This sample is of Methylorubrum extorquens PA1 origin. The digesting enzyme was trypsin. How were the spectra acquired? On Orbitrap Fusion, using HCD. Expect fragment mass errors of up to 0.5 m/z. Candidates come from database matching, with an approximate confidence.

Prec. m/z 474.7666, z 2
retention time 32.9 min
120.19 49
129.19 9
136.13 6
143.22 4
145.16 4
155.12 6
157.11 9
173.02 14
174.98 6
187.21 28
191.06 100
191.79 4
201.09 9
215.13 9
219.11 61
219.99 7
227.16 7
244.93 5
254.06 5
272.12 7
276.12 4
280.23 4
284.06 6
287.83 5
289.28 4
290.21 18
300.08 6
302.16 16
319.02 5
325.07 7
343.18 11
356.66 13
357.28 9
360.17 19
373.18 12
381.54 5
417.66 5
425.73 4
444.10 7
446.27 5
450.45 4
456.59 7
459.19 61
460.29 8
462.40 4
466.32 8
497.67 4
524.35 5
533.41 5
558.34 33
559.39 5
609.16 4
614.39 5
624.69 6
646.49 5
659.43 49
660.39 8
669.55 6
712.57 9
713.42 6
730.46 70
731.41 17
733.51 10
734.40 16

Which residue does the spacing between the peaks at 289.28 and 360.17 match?
Measured gap 70.89 versus residue mass 71.04: a match to alanine (A).

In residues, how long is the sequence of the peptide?
Residue count: 9.

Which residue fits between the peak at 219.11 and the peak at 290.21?
The interval measures 71.10 and matches alanine (A), residue mass 71.04.

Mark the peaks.
- 120.19: F immonium
- 157.11: y1-H2O
- 191.06: a2
- 201.09: b2-H2O
- 219.11: b2
- 289.28: y2
- 290.21: b3
- 343.18: y3-NH3
- 360.17: y3
- 373.18: b4-H2O
- 459.19: y4
- 460.29: y4 iso1
- 558.34: y5
- 559.39: y5 iso1
- 659.43: y6
- 660.39: b7
- 730.46: y7
- 731.41: y7 iso1

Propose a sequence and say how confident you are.
AFATVVANR
Match probability: 99%
Alternatives: n/a

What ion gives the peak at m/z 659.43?
Identity of m/z 659.43: y6 - the last 6 residues (TVVANR), charge 1+.

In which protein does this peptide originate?
Apolipoprotein A1/A4/E (TK0001_0848, A0A2N9AJV8), residues 1888 to 1896 (shared; other genes: 1).

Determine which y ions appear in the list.
y2, y3, y4, y5, y6 and y7.